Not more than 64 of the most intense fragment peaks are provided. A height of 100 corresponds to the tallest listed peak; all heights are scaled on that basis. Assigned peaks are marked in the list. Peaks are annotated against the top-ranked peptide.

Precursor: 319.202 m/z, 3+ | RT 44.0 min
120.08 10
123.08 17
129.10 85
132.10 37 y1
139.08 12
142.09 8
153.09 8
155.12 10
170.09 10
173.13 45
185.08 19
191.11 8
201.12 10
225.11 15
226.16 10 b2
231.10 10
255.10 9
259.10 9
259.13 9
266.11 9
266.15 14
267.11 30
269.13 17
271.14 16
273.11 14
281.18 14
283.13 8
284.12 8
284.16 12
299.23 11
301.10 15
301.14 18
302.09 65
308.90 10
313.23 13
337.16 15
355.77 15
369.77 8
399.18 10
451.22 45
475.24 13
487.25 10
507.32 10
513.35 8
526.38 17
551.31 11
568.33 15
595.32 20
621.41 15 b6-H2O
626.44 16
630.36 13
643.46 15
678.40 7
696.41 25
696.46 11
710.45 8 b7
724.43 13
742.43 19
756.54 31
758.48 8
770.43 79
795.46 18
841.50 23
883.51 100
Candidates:
1. KPKIATANL	0.90
PTMs: none | Formula: C43H78N12O12 | Share of listed intensity explained: 6% | Bond coverage: 3 of 8 | Protein match: Transmembrane protein 214 (TMEM214, Q6NUQ4) | Taxon: Homo sapiens | Order taken from the database: K1-P2, K3-A7

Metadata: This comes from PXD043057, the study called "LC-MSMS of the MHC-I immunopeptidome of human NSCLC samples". In terms of species, the sample is from Homo sapiens. Conditions of this sample: material: lung tumor tissue; clinical group: non-small cell lung carcinoma; extract: MHC class I immunoprecipitation (W6/32), eluted peptides. No digest: the peptides were measured without adding a protease. Recorded on orbitrap.